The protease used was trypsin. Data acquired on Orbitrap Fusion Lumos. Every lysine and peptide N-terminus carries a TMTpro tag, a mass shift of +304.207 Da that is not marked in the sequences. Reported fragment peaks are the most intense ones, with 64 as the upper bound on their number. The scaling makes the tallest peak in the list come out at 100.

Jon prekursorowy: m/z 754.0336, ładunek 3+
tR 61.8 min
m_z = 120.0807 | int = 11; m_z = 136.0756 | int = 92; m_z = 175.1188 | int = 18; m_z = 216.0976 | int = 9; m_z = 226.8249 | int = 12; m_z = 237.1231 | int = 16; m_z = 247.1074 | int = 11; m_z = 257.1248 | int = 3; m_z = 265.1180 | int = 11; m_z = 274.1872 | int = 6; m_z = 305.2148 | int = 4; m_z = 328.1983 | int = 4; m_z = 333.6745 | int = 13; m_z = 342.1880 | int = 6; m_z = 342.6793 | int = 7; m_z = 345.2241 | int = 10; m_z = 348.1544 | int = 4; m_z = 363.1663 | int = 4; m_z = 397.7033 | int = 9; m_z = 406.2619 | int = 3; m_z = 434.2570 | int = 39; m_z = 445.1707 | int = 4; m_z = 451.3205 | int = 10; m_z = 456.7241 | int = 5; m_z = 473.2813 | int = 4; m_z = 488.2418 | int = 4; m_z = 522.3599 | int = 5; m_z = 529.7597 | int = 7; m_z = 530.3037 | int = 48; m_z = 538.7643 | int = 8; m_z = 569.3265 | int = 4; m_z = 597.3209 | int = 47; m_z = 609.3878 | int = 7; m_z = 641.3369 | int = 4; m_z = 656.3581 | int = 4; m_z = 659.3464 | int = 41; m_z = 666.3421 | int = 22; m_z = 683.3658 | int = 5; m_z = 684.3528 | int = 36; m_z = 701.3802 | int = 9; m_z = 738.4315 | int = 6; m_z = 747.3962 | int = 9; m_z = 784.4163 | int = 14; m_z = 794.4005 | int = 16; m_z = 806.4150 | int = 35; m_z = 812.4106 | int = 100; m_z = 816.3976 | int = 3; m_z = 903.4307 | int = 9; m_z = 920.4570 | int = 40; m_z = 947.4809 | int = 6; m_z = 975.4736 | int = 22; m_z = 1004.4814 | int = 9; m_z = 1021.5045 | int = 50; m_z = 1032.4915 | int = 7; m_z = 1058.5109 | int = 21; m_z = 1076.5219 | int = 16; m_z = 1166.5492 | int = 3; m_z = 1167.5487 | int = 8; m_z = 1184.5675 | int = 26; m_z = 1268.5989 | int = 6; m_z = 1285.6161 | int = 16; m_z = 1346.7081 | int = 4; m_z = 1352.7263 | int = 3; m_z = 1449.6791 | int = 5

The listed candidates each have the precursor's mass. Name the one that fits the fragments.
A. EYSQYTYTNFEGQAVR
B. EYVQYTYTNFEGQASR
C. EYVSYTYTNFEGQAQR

EYSQYTYTNFEGQAVR, labeled A. Matched b and y ion counts: 17 for A, 3 for B and 3 for C.

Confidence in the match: confident, 99%
Matched peaks: b4 812.4106, immonium Y 136.0756, y9 1021.5045, y5 530.3037, b2 597.3209, y6 659.3464, y8 920.4570, b1 434.2570, b3 684.3528, y7 806.4150, y10 1184.5675, b5 975.4736, b3-H2O 666.3421, b6-H2O 1058.5109, y1 175.1188, b4-H2O 794.4005, YT-CO internal 237.1231, b6 1076.5219, y11 1285.6161, a4 784.4163, YT internal 265.1180, immonium F 120.0807, YT-H2O internal 247.1074, y3 345.2241, y9-NH3 1004.4814, SQ internal 216.0976, y8-NH3 903.4307, y10-NH3 1167.5487, a5 947.4809, y2 274.1872, y11-NH3 1268.5989, a2 569.3265, a3 656.3581, y6-H2O 641.3369, y4 473.2813, TNF internal 363.1663, y3-NH3 328.1983, intact tag 305.2148, GQA internal 257.1248, y10-H2O 1166.5492, a1 406.2619